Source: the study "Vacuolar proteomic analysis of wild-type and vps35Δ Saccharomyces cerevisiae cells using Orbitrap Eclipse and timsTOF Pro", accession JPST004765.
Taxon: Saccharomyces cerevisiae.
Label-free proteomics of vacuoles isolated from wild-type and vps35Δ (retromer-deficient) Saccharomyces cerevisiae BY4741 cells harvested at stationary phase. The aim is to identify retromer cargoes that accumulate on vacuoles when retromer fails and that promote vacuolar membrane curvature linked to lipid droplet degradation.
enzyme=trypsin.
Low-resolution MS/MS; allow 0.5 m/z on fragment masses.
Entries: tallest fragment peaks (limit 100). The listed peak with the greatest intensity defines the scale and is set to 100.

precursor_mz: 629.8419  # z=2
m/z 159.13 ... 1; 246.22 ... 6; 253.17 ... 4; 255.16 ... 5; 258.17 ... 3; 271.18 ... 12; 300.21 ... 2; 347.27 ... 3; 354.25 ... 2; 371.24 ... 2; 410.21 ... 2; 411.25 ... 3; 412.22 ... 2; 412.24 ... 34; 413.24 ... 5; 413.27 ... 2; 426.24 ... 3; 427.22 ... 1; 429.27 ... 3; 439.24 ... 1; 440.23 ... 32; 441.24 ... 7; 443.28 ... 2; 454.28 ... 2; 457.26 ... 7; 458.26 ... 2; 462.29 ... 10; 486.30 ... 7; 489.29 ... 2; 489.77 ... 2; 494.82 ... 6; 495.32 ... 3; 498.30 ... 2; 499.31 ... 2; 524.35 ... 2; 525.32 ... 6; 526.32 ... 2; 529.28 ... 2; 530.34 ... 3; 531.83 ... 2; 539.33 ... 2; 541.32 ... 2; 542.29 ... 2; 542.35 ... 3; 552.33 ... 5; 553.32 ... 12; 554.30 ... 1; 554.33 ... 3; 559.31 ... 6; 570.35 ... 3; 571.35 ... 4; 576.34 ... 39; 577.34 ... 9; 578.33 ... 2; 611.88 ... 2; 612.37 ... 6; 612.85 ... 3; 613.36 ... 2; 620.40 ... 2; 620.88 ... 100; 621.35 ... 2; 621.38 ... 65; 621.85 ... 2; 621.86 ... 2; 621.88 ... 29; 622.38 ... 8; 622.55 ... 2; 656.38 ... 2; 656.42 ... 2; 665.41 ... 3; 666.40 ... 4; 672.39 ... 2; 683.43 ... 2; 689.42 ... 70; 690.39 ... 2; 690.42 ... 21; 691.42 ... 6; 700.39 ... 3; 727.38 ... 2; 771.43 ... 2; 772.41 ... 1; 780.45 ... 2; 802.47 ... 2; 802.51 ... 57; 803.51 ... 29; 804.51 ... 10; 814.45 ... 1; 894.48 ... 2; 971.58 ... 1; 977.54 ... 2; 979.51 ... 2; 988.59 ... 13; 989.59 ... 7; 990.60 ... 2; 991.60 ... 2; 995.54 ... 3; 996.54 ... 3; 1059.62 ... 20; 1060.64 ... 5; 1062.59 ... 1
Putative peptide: QAAWLLNDTVK [0.99]
Modified residues: none; Formula: C57H91N15O17; Precursor error: -2.0 ppm; Matched intensity: 61%; Bond coverage: 8 of 10; Protein match: ATP-dependent bile acid permease (YBT1, P32386); Location: 780-790; Species: Saccharomyces cerevisiae; Observed mass: 1257.669 Da; Order not fixed by the main ion series: Q1-A2, V10-K11
Explained peaks:
p-H2O²⁺	620.88
y6	689.42
y7	802.51
y5	576.34
b4-NH3	440.23
y7 13C	803.51
y9	1059.62
y8	988.59
b3	271.18
b5-NH3	553.32
y4	462.29
y5 13C	577.34
b4-NH3 13C	441.24
b4	457.26
y8 13C	989.59
y8²⁺	494.82
y2	246.22
y5-NH3	559.31
y9 13C	1060.64
b5-H2O	552.33
b3-H2O	253.17
b6-NH3	666.40
b6-H2O	665.41
a5	542.35
b9-NH3	996.54
y3	347.27
a4	429.27
y9²⁺	530.34
b9-H2O	995.54
b5	570.35
b6	683.43
b4 13C	458.26
y6 13C	690.39
y6-NH3	672.39
b5-NH3 13C	554.30